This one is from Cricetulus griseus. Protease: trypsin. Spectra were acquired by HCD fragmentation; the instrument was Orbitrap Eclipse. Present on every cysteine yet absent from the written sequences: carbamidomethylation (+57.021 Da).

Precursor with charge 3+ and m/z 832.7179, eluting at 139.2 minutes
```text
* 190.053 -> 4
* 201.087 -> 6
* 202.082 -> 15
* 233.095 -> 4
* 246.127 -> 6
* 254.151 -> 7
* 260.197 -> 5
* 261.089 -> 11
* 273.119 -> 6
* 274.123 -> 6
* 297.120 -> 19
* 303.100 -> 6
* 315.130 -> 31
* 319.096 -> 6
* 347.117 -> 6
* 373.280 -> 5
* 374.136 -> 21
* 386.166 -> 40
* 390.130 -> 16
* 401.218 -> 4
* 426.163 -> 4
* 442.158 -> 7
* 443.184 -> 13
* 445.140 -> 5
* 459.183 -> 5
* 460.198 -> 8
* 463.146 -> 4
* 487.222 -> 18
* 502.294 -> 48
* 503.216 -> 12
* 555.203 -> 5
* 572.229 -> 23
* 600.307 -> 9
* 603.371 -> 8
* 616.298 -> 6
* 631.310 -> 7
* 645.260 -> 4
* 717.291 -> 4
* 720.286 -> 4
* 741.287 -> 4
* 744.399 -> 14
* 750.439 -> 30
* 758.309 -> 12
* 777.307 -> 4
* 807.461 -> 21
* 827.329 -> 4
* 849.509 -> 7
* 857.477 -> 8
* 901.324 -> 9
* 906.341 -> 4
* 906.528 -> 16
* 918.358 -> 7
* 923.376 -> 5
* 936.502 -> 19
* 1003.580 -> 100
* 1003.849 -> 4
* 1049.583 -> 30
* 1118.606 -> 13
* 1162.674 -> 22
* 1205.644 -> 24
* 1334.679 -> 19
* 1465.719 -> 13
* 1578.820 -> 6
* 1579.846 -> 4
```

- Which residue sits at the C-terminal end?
  Residue: lysine (K).

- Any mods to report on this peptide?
  Yes. To be listed: acetylation on the N-terminus.

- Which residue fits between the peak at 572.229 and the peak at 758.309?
  The distance between the peaks is 186.080, which fits the residue mass of tryptophan (W), 186.079.

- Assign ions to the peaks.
  260.197: y2 +IK, 373.280: y3 +L, 603.371: y5 +TE, 750.439: y6 +F, 849.509: y7 +V, 906.528: y8 +G, 1003.580: y9 +P, 502.294: y9++, 1118.606: y10 +D, 1205.644: y11 +S, 1334.679: y12 +E, 1465.719: y13 +M, 1578.820: y14 +L, 201.087: b2 +(ac)-AS, 315.130: b3 +N, 386.166: b4 +A, 443.184: b5 +G, 572.229: b6 +E, 758.309: b7 +W, 297.120: b3-H2O, 426.163: b5-NH3, 555.203: b6-NH3, 741.287: b7-NH3, 202.082: internal SN, 233.095: internal ME-CO, 246.127: internal CL-CO, 254.151: internal PGV, 261.089: internal ME, 273.119: internal SNA, 274.123: internal CL, 347.117: internal WC, 401.218: internal PGVF, 460.198: internal WCL, 463.146: internal MESD, 631.310: internal PGVFTE

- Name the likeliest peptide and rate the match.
  (ac)-ASNAGEWCLMESDPGVFTELIK [0.99]

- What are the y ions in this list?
  y2, y3, y5, y6, y7, y8, y9, y10, y11, y12, y13 and y14.

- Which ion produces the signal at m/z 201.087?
  Ion: b2. m/z: 201.087. Corresponds to the first 2 residues (AS), charge 1+.

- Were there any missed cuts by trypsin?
  Zero missed sites.